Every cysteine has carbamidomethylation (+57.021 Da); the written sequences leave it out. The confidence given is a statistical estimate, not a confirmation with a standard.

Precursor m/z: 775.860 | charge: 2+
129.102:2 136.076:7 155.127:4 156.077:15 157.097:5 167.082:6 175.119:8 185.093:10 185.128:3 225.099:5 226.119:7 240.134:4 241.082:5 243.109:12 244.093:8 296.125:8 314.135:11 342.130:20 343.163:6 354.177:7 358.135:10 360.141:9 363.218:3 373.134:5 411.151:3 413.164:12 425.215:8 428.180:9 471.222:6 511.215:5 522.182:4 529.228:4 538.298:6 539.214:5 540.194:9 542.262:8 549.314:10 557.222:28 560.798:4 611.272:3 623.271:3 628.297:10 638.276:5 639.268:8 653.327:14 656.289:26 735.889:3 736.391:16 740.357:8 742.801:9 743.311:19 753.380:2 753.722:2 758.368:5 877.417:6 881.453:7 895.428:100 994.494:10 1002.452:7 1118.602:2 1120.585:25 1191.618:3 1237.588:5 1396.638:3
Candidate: PSENEVPQQAIDSH [0.99]
Modified residues: none; Formula: C64H99N19O26; Calculated mass: 1549.7009 Da; Explained intensity: 64%; Cleavages seen: 10 of 13; Neutral mass: 1549.705 Da; Order not fixed by the main ion series: P1-S2, P7-Q9
Marked peaks:
129.102 2 unassigned
136.076 7 unassigned
155.127 4 unassigned
156.077 15 y1
157.097 5 a2
167.082 6 b2-H2O
175.119 8 unassigned
185.093 10 b2
185.128 3 int AI
225.099 5 y2-H2O
226.119 7 int PQ
240.134 4 unassigned
241.082 5 unassigned
243.109 12 y2
244.093 8 int EN
296.125 8 b3-H2O
314.135 11 b3
342.130 20 unassigned
343.163 6 int NEV
354.177 7 int PQQ
358.135 10 y3
360.141 9 unassigned
363.218 3 unassigned
373.134 5 int ENE
411.151 3 b4-NH3
413.164 12 unassigned
425.215 8 int PQQA
428.180 9 b4
471.222 6 y4
511.215 5 unassigned
522.182 4 unassigned
529.228 4 a5
538.298 6 int PQQAI
539.214 5 b5-H2O
540.194 9 b5-NH3
542.262 8 y5
549.314 10 unassigned
557.222 28 b5
560.798 4 unassigned
611.272 3 unassigned
623.271 3 unassigned
628.297 10 a6
638.276 5 b6-H2O
639.268 8 b6-NH3
653.327 14 int PQQAID
656.289 26 b6
735.889 3 unassigned
736.391 16 unassigned
740.357 8 unassigned
742.801 9 unassigned
743.311 19 unassigned
753.380 2 unassigned
753.722 2 unassigned
758.368 5 unassigned
877.417 6 y8-H2O
881.453 7 unassigned
895.428 100 y8
994.494 10 y9
1002.452 7 unassigned
1118.602 2 unassigned
1120.585 25 unassigned
1191.618 3 unassigned
1237.588 5 y11
1396.638 3 unassigned

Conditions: Organism: Homo sapiens. The study compares protein turnover and steady-state protein levels between the diploid RPE-1 cell line and a trisomic derivative. Fully SILAC-labelled cells were pulsed with azidohomoalanine (AHA) and chased for several time points, and steady-state levels were compared by standard SILAC mixing of the two cell lines. Sample conditions: strain: RPE-1; material: cells. Fragmented by HCD.